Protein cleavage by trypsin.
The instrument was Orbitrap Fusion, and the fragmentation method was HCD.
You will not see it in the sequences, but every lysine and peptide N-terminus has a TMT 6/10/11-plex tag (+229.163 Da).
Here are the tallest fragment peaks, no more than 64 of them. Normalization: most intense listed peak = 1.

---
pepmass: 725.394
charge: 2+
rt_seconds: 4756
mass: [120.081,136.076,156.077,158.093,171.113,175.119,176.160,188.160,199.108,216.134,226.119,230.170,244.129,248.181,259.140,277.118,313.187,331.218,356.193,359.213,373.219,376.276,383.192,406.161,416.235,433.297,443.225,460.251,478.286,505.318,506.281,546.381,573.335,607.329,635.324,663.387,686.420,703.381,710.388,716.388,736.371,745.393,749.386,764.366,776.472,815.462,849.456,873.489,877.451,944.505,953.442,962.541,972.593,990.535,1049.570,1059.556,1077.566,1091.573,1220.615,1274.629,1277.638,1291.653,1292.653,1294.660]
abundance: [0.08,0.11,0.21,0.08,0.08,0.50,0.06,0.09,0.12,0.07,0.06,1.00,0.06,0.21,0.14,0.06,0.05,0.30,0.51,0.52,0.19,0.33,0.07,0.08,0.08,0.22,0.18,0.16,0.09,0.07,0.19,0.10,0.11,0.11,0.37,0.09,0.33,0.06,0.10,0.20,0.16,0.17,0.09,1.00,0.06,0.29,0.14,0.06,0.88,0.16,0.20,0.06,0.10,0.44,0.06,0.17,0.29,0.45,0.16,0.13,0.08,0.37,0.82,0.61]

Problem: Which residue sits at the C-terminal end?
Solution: R, arginine.

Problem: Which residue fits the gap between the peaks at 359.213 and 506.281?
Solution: Gap of 147.068 observed, consistent with residue mass 147.068 for phenylalanine (F).

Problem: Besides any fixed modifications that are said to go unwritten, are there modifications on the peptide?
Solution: No modification to report.

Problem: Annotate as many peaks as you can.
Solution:
| m/z | ion |
|---|---|
| 175.119 | y1 +R |
| 373.219 | y3 +PT |
| 460.251 | y4 +S |
| 573.335 | y5 +L |
| 686.420 | y6 +L |
| 815.462 | y7 +E |
| 944.505 | y8 +E |
| 1091.573 | y9 +F |
| 359.213 | b1 +E |
| 506.281 | b2 +F |
| 635.324 | b3 +E |
| 764.366 | b4 +E |
| 877.451 | b5 +L |
| 990.535 | b6 +L |
| 1077.566 | b7 +S |
| 158.093 | y1-NH3 |
| 259.140 | y2-NH3 |
| 356.193 | y3-NH3 |
| 443.225 | y4-NH3 |
| 1059.556 | b7-H2O |
| 331.218 | a1 |
| 478.286 | a2 |
| 607.329 | a3 |
| 736.371 | a4 |
| 849.456 | a5 |
| 962.541 | a6 |
| 1049.570 | a7 |
| 716.388 | parent-H2O 2+ |
| 171.113 | int. PT-CO |
| 199.108 | int. PT |
| 277.118 | int. FE |
| 406.161 | int. FEE |
| 120.081 | immonium F |
| 230.170 | tag ion |

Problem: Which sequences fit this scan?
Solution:
1. EFEELLSPTR - secure, 99%

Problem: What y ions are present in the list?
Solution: y1, y3, y4, y5, y6, y7, y8 and y9.